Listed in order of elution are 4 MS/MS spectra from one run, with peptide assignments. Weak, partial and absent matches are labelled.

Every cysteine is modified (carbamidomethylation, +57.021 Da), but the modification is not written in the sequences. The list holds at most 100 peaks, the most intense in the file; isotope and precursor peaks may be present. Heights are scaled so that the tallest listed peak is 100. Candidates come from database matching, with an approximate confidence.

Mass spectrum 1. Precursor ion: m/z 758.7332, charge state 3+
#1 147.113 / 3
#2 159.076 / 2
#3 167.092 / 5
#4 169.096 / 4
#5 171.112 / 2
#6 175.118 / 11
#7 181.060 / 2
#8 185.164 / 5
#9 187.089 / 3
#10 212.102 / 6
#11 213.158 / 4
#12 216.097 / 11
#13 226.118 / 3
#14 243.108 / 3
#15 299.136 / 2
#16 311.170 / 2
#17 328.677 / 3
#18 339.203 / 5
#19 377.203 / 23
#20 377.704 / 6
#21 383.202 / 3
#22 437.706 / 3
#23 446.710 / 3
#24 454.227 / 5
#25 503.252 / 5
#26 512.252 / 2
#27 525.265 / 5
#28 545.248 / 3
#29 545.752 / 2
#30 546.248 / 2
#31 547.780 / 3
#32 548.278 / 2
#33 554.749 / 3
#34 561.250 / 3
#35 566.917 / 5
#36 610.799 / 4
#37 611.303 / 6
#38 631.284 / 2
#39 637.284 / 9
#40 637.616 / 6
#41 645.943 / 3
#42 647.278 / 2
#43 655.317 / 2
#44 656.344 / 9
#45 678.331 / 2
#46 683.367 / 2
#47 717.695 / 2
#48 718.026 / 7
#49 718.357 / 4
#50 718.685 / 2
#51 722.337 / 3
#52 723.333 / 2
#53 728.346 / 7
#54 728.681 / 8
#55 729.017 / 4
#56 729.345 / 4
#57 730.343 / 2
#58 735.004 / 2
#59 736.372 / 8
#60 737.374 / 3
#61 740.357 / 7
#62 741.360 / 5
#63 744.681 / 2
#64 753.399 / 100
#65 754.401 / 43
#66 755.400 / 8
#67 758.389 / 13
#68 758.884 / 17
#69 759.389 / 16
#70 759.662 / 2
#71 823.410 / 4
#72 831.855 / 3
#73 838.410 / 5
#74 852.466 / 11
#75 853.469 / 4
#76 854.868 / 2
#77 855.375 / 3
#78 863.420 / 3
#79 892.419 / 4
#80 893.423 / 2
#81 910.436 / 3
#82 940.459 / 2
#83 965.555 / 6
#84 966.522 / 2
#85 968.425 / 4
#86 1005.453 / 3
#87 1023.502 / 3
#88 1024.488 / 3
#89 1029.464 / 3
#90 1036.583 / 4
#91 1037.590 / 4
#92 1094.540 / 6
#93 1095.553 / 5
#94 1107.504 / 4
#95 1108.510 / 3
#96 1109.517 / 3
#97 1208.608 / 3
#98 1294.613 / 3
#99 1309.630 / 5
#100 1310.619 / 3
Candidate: SQPLQDAPNSSLALVPPQQQR
Reliability: 90%
Mods: none
Precursor error: +0.6 ppm
Intensity explained: 55%
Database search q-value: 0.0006
Residues the ladder does not order: S1-Q2, P3-A7, P8-L12, P17-Q20
Peak assignments: 175.118 y1, 656.344 y5, 328.677 y5++, 753.399 y6, 377.203 y6++, 852.466 y7, 965.555 y8, 1036.583 y9, 216.097 b2, 740.357 b7, 1309.630 b13, 736.372 y6-NH3, 722.337 b7-H2O, 1107.504 b11-H2O, 169.096 internal AP, 185.164 internal LV-CO, 212.102 internal PN, 213.158 internal LV, 226.118 internal QP, 299.136 internal PNS, 339.203 internal QPL, 454.227 internal PLQD, 525.265 internal PLQDA, 377.704 y6++ isotope, 737.374 y6-NH3 isotope, 741.360 b7 isotope, 754.401 y6 isotope, 755.400 y6 2nd isotope, 853.469 y7 isotope, 1037.590 y9 isotope, 1108.510 b11-H2O isotope, 1109.517 b11-H2O 2nd isotope

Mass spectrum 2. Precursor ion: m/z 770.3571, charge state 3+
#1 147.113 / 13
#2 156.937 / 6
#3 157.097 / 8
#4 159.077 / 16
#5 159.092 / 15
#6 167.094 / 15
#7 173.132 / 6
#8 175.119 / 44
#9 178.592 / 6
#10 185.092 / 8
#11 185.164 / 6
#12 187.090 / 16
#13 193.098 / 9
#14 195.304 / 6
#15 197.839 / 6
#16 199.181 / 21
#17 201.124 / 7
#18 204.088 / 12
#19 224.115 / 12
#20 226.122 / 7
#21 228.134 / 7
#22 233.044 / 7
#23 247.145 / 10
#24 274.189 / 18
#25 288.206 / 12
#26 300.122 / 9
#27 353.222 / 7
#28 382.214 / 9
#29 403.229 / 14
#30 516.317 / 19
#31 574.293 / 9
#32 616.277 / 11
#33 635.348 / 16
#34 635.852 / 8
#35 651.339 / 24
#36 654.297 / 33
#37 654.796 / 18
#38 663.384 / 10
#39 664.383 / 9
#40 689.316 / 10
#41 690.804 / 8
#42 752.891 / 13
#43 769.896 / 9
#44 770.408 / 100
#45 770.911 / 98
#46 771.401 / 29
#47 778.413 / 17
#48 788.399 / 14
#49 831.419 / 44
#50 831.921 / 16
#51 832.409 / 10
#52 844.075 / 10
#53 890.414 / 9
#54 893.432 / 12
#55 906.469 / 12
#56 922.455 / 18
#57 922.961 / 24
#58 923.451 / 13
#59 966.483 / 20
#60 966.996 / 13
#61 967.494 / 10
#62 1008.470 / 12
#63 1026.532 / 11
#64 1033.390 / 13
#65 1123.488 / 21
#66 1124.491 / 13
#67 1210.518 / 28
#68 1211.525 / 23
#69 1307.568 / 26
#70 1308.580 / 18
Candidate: VFEQQGIEAPSDDDDFIEVR
Reliability: 99%
Mods: none
Precursor error: -0.0 ppm
Intensity explained: 31%
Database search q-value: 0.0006
Residues the ladder does not order: V1-F2, E3-G6, I7-A9
Peak assignments: 175.119 y1, 274.189 y2, 403.229 y3, 516.317 y4, 663.384 y5, 778.413 y6, 893.432 y7, 1008.470 y8, 1123.488 y9, 1210.518 y10, 1307.568 y11, 654.297 y11++, 247.145 b2, 689.316 b6, 300.122 internal PSD, 654.796 y11++ isotope, 664.383 y5 isotope, 1124.491 y9 isotope, 1211.525 y10 isotope, 1308.580 y11 isotope

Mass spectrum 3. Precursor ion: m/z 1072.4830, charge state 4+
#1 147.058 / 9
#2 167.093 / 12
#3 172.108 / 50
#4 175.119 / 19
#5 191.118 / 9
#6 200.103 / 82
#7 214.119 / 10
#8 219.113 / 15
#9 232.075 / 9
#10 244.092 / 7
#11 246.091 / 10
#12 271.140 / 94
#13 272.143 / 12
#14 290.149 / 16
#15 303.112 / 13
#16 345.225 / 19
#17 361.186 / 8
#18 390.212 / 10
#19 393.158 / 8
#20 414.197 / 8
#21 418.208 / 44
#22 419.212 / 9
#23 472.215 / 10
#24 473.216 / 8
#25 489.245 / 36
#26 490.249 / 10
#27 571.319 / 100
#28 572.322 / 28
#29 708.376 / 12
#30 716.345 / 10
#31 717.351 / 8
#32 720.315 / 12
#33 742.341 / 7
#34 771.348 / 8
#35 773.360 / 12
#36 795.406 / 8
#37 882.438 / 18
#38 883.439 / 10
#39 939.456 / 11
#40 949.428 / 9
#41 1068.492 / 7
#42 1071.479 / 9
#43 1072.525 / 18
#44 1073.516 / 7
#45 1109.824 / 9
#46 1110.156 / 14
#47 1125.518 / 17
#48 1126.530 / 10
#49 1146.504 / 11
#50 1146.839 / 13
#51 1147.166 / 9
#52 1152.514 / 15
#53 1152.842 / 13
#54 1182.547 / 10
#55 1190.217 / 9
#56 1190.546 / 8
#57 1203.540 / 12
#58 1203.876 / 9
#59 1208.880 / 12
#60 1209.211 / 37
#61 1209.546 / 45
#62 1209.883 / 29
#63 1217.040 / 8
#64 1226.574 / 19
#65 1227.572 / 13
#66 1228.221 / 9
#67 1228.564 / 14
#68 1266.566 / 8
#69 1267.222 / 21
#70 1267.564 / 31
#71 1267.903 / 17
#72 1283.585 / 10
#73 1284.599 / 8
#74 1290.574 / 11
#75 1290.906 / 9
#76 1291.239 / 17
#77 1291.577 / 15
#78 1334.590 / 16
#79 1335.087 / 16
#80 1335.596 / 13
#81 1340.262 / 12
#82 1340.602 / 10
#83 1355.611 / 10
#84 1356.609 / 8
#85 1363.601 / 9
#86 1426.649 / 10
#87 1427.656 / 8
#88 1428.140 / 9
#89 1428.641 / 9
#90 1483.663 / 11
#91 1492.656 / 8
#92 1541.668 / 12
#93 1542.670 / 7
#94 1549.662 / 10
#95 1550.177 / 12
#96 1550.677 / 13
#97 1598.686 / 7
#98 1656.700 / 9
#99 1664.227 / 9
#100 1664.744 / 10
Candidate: no peptide assigned

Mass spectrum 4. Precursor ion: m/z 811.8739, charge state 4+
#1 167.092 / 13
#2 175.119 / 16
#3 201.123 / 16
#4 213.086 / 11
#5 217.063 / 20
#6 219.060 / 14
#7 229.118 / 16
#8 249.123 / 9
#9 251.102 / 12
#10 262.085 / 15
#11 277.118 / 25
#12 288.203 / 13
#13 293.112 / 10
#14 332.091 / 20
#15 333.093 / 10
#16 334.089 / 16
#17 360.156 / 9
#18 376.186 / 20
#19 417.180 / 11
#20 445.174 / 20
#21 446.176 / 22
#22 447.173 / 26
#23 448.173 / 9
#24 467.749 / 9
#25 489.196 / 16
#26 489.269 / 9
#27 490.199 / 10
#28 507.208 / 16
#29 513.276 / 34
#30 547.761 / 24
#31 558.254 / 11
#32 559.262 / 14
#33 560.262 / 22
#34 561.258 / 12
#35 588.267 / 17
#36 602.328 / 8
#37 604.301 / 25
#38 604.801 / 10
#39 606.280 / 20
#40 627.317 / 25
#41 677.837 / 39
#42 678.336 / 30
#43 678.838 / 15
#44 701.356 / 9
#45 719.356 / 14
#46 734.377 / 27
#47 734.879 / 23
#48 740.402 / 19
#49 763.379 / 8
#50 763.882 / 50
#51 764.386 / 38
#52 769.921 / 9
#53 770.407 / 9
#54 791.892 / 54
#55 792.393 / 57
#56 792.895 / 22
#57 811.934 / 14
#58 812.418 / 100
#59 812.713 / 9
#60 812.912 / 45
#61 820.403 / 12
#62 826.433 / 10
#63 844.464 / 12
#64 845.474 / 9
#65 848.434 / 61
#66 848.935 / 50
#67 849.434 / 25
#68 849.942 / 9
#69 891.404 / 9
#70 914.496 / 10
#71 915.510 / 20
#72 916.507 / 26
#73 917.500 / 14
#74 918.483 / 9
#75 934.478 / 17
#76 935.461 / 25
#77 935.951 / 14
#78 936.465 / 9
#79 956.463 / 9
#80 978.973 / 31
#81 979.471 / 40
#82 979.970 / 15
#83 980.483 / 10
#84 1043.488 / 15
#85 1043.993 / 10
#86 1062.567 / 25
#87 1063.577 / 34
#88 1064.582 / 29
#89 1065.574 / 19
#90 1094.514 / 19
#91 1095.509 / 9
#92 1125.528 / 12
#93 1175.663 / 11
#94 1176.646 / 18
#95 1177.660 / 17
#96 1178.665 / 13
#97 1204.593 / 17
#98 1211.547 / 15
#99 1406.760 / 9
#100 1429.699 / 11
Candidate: unknown

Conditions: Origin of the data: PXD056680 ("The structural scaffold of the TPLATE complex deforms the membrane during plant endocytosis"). Sample origin: Arabidopsis thaliana. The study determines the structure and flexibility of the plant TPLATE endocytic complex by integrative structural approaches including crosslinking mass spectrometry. Purified TPLATE complex crosslinked with DSSO in solution, reduced, alkylated, Trypsin/LysC digested; nanoLC on 50 cm μPAC C18 column, Orbitrap Fusion Lumos data-dependent acquisition with stepped HCD. Proteins were digested with trypsin.